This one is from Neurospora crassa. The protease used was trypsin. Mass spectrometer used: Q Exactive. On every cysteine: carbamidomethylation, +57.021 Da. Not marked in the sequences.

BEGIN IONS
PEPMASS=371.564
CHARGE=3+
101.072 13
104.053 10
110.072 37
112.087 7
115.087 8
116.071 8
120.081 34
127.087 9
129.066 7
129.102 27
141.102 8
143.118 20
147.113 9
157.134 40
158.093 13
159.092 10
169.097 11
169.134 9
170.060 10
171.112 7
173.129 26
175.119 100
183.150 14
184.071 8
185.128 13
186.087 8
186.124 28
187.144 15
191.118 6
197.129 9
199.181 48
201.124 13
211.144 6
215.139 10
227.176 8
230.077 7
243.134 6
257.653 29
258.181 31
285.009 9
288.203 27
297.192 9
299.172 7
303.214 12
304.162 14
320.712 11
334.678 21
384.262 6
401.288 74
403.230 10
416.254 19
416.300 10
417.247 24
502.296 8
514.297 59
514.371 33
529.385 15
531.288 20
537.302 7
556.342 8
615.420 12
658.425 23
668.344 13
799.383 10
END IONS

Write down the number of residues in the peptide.
10 residues.

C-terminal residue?
Arginine (R)

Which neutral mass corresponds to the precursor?
It is 1111.670 Da, since (m/z − 1.00728) × 3 gives that value.

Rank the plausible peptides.
NVAGIEIIKR - near certain

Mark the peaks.
Imm-R-NH3: 112.087
y(1)-NH3: 158.093
y(1): 175.119
a(2): 186.124
y(2): 303.214
y(5)-H2O^2: 320.712
y(3): 416.300
y(4): 529.385
y(5): 658.425

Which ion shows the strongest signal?
The m/z 175.119 peak is y(1), meaning the last residue (R), charge 1+.

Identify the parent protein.
Large ribosomal subunit protein bL19m (img1, Q7RYW8), residues 187 to 196.